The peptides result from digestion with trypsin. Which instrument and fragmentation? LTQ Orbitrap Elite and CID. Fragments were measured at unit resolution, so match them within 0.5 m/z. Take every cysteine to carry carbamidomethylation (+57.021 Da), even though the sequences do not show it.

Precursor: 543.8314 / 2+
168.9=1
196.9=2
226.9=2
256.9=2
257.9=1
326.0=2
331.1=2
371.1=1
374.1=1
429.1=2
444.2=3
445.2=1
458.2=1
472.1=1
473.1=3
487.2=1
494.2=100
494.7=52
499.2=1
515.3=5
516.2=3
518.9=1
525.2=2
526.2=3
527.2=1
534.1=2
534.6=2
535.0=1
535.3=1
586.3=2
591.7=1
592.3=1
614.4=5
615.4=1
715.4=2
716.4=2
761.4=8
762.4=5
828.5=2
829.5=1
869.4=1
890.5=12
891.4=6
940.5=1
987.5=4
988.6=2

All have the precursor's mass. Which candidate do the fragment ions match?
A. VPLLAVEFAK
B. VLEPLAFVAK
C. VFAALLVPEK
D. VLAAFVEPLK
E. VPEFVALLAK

VPEFVALLAK, option E.

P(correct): 0.99
Annotation: 494.2 (y9²⁺); 890.5 (y8); 761.4 (y7); 891.4 (y8 iso1); 614.4 (y6); 762.4 (y7 iso1); 515.3 (y5); 987.5 (y9); 473.1 (b4); 444.2 (y4); 988.6 (y9 iso1); 326.0 (b3); 196.9 (b2); 331.1 (y3); 615.4 (y6 iso1); 940.5 (b9)